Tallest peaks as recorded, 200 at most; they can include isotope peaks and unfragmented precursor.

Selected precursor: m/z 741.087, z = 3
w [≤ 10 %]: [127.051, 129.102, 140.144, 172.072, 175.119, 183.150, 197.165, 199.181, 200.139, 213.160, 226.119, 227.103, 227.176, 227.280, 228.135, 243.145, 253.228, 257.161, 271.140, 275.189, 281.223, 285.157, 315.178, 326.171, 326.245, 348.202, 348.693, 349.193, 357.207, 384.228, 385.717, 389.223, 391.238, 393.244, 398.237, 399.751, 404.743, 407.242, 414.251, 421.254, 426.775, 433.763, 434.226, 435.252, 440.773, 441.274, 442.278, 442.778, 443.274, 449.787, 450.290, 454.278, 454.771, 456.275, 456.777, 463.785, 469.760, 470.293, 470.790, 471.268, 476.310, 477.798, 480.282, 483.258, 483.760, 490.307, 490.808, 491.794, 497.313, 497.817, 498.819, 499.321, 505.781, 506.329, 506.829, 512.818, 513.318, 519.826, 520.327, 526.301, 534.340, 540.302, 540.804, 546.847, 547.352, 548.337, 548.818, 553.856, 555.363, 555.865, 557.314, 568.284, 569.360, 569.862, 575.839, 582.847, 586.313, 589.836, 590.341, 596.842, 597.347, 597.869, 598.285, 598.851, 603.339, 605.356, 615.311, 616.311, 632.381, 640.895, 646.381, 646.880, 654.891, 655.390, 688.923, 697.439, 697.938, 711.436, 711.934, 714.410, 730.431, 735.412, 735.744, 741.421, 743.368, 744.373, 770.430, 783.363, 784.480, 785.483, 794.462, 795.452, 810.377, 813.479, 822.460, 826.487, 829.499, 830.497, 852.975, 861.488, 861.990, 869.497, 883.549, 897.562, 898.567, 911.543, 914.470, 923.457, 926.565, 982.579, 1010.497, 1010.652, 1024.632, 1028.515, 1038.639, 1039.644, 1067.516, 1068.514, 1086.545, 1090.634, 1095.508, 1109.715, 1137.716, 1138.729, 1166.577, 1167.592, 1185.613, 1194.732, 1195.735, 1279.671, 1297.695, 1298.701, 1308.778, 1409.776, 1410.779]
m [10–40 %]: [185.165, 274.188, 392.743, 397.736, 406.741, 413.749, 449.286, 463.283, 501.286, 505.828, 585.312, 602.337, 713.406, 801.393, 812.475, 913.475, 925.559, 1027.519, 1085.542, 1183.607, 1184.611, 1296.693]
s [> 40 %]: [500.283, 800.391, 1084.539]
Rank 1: ASRGVNKVILVGNLGQDPEVR - 0.99
PTMs: none; Elemental formula: C95H165N31O30; Observed mass: 2220.239 Da; Residues the ladder does not order: A1-R3, G4-V5, P18-E19
Peak assignments:
175.119: y1
274.188: y2
500.283: y4
615.311: y5
743.368: y6
800.391: y7
913.475: y8
1027.519: y9
1084.539: y10
1183.607: y11
1296.693: y12
1409.776: y13
315.178: b3
471.268: b5
585.312: b6
713.406: b7
357.207: b7^2
812.475: b8
406.741: b8^2
925.559: b9
463.283: b9^2
1038.639: b10
519.826: b10^2
1137.716: b11
569.360: b11^2
1194.732: b12
597.869: b12^2
1308.778: b13
654.891: b13^2
711.436: b14^2
861.488: b17^2
257.161: y2-NH3
483.258: y4-NH3
598.285: y5-NH3
783.363: y7-NH3
1010.497: y9-NH3
1067.516: y10-NH3
1166.577: y11-NH3
1279.671: y12-NH3
568.284: b6-NH3
348.202: b7-H2O^2
348.693: b7-NH3^2
794.462: b8-H2O
795.452: b8-NH3
397.736: b8-H2O^2
454.278: b9-H2O^2
454.771: b9-NH3^2
646.381: b13-NH3^2
852.975: b17-NH3^2
443.274: a5
557.314: a6
784.480: a8
897.562: a9
1010.652: a10
1109.715: a11
735.412: precursor-NH3^3
172.072: internal GN
185.165: internal VI-CO
199.181: internal IL-CO
200.139: internal NL-CO
213.160: internal VI
227.103: internal PE
227.176: internal IL
228.135: internal NL
243.145: internal NK
271.140: internal GVN
285.157: internal GNL
326.171: internal PEV
326.245: internal VIL
384.228: internal LVGN
275.189: y2 M+1
349.193: b7-NH3^2 M+1
398.237: b8-H2O^2 M+1
407.242: b8^2 M+1
463.785: b9^2 M+1
501.286: y4 M+1
520.327: b10^2 M+1
569.862: b11^2 M+1
586.313: b6 M+1
616.311: y5 M+1
646.880: b13-NH3^2 M+1
655.390: b13^2 M+1
711.934: b14^2 M+1
714.410: b7 M+1
735.744: precursor-NH3^3 M+1
744.373: y6 M+1
785.483: a8 M+1
801.393: y7 M+1
813.479: b8 M+1
861.990: b17^2 M+1
898.567: a9 M+1
914.470: y8 M+1
926.565: b9 M+1
1028.515: y9 M+1
1039.644: b10 M+1
1068.514: y10-NH3 M+1
1085.542: y10 M+1
1086.545: y10 M+2
1138.729: b11 M+1
1184.611: y11 M+1
1185.613: y11 M+2
1195.735: b12 M+1
1297.695: y12 M+1
1298.701: y12 M+2
1410.779: y13 M+1

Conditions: Enzymatic digestion was performed using trypsin. The experiment used HCD for fragmentation.